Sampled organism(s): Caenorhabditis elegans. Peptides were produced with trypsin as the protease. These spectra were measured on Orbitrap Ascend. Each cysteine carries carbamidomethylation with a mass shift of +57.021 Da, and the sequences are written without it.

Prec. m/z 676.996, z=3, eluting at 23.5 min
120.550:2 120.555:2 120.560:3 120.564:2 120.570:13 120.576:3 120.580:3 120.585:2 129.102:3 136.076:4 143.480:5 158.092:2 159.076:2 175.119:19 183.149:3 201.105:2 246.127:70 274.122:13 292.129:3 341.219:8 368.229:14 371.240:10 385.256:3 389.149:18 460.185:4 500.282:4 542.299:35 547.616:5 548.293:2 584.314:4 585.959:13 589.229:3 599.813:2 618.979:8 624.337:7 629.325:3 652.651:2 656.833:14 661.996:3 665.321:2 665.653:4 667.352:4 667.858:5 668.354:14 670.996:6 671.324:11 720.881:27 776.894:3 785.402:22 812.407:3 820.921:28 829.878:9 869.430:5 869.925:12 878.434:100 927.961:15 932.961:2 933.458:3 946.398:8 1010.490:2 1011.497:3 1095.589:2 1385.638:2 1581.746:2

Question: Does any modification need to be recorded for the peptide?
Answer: Yes, it is modified: carbamylation on the N-terminus.

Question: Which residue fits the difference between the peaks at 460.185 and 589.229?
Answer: Gap 129.044: glutamate (E), residue mass 129.043.

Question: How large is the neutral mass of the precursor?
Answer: 2027.966 Da, which is the difference m/z − 1.00728 multiplied by 3.

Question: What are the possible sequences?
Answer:
1) (+43.01)-MVDAEKNDANIREEPVR, probability 0.85

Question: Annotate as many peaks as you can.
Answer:
175.12	y1
371.24	y3
500.28	y4
629.33	y5
542.30	y9²⁺
599.81	y10²⁺
656.83	y11²⁺
720.88	y12²⁺
785.40	y13²⁺
820.92	y14²⁺
547.62	y14³⁺
878.43	y15²⁺
585.96	y15³⁺
927.96	y16²⁺
618.98	y16³⁺
274.12	b2
389.15	b3
460.19	b4
589.23	b5
946.40	b8
829.88	b14²⁺
158.09	y1-NH3
776.89	y13-NH3²⁺
812.41	y14-NH3²⁺
869.43	y15-H2O²⁺
869.93	y15-NH3²⁺
246.13	a2
671.00	parent-H2O³⁺
671.32	parent-NH3³⁺